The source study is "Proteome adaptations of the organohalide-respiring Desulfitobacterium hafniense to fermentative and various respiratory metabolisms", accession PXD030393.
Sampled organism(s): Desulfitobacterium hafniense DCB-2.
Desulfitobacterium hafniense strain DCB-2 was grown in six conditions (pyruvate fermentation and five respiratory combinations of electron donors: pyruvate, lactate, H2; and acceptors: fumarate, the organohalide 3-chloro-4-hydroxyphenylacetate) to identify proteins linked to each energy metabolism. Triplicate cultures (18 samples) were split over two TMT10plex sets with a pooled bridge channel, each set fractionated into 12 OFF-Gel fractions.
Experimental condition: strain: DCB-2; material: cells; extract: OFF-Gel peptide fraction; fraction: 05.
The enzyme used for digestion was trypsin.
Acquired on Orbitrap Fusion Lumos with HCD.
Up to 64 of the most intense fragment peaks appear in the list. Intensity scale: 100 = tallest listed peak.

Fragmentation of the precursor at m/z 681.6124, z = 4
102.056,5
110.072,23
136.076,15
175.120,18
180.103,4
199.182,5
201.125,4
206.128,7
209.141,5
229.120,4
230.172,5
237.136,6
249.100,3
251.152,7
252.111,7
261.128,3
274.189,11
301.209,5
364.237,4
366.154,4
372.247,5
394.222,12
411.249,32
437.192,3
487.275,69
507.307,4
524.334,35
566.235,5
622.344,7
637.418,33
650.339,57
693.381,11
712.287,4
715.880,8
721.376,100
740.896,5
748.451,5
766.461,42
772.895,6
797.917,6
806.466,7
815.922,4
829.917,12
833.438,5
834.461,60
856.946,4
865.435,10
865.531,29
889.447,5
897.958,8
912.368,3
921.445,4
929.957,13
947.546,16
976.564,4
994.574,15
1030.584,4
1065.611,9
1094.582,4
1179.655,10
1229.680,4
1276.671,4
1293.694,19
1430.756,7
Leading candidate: (+229.16)-AADYALIM(+15.99)AQHNNAEVEIIHVR [very high, 99%]
Modifications: a TMT 6/10/11-plex tag on the N-terminus and oxidation on M8
Molecular formula: C116[13C]4H192N33[15N]O36S
Monoisotopic mass: 2722.4064 Da
Mass error: +5.2 ppm
Share of listed intensity explained: 90%
Cleavages seen: 19 of 21
Protein match: UspA domain protein (Dhaf_4616, B8FXL6)
Protein positions: 18-39
Taxon: Desulfitobacterium hafniense
Neutral mass: 2722.420 Da
Fragment annotation:
102.056,5 (imm. E)
110.072,23 (imm. H)
136.076,15 (imm. Y)
175.120,18 (y(1))
180.103,4 (unknown)
199.182,5 (unknown)
201.125,4 (int. EV-CO)
206.128,7 (y(3)²⁺)
209.141,5 (int. HV-CO)
229.120,4 (int. EV)
230.172,5 (cleaved tag)
237.136,6 (int. HV)
249.100,3 (unknown)
251.152,7 (int. IH)
252.111,7 (int. HN)
261.128,3 (int. IM(+15.99))
274.189,11 (y(2))
301.209,5 (b(1))
364.237,4 (int. IIH)
366.154,4 (int. HNN)
372.247,5 (b(2))
394.222,12 (y(3)-NH3)
411.249,32 (y(3))
437.192,3 (int. HNNA)
487.275,69 (b(3))
507.307,4 (y(4)-NH3)
524.334,35 (y(4))
566.235,5 (unknown)
622.344,7 (a(4))
637.418,33 (y(5))
650.339,57 (b(4))
693.381,11 (a(5))
712.287,4 (unknown)
715.880,8 (b(11)²⁺)
721.376,100 (b(5))
740.896,5 (unknown)
748.451,5 (y(6)-H2O)
766.461,42 (y(6))
772.895,6 (b(12)²⁺)
797.917,6 (unknown)
806.466,7 (a(6))
815.922,4 (unknown)
829.917,12 (b(13)²⁺)
833.438,5 (unknown)
834.461,60 (b(6))
856.946,4 (unknown)
865.435,10 (b(14)²⁺)
865.531,29 (y(7))
889.447,5 (unknown)
897.958,8 (unknown)
912.368,3 (unknown)
921.445,4 (b(15)-NH3²⁺)
929.957,13 (b(15)²⁺)
947.546,16 (b(7))
976.564,4 (y(8)-H2O)
994.574,15 (y(8))
1030.584,4 (b(8)-CH4SO)
1065.611,9 (y(9))
1094.582,4 (b(8))
1179.655,10 (y(10))
1229.680,4 (b(10)-CH4SO)
1276.671,4 (y(11)-NH3)
1293.694,19 (unknown)
1430.756,7 (unknown)